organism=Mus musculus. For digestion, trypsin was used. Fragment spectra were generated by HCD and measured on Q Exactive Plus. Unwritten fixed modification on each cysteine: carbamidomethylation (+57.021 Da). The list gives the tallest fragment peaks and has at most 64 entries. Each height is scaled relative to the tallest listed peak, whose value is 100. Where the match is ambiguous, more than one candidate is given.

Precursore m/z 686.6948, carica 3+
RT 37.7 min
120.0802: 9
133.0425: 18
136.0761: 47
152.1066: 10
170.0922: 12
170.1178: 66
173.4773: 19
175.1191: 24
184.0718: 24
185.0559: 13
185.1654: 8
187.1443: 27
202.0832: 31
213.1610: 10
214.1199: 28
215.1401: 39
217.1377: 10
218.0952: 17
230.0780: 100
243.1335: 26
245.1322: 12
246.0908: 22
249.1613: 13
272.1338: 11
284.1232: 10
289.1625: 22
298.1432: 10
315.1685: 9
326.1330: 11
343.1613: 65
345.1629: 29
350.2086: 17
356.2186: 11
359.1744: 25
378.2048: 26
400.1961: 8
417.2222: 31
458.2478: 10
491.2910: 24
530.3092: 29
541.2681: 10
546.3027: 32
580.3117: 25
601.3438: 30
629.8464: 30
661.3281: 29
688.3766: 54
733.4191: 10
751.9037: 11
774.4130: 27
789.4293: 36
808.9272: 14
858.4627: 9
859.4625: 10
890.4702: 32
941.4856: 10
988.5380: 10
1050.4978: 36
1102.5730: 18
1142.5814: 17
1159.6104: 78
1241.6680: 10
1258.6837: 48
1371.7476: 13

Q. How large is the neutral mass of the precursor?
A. 2057.063 Da, the result of (m/z minus 1.00728) times 3.

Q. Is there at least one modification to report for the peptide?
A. Yes; hydroxyisobutyrylation on K11.

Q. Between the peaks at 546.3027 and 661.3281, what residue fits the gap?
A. The difference is 115.0254, which corresponds to aspartate (D), residue mass 115.0269.

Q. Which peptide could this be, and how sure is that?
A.
1. NDIVNMLVGNK[hydroxyisobutyryl]IDKENR | 90%

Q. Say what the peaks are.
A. y1 175.1191; int(IV-CO) 185.1654; a2 202.0832; int(IV) 213.1610; int(VN) 214.1199; int(ML-CO) 217.1377; int(NM-CO) 218.0952; b2 230.0780; int(ML) 245.1322; int(NM) 246.0908; y2-NH3 272.1338; y2 289.1625; a3 315.1685; b3-NH3 326.1330; b3 343.1613; int(VNM) 345.1629; int(NML) 359.1744; y3-H2O 400.1961; int(IVNM) 458.2478; y4 546.3027; y9++ 580.3117; y10++ 629.8464; y5 661.3281; y12++ 751.9037; y6 774.4130; y13++ 808.9272; y14++ 858.4627; y7 988.5380; y8 1102.5730; y9-NH3 1142.5814; y9 1159.6104; y10-NH3 1241.6680; y10 1258.6837; y11 1371.7476

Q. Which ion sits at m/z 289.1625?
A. mz=289.1625; ion=y2; description=the last 2 residues (NR), charge 1+

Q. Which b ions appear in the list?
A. b2 and b3.

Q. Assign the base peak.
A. For m/z 230.0780, the assignment is b2: the first 2 residues (ND), charge 1+.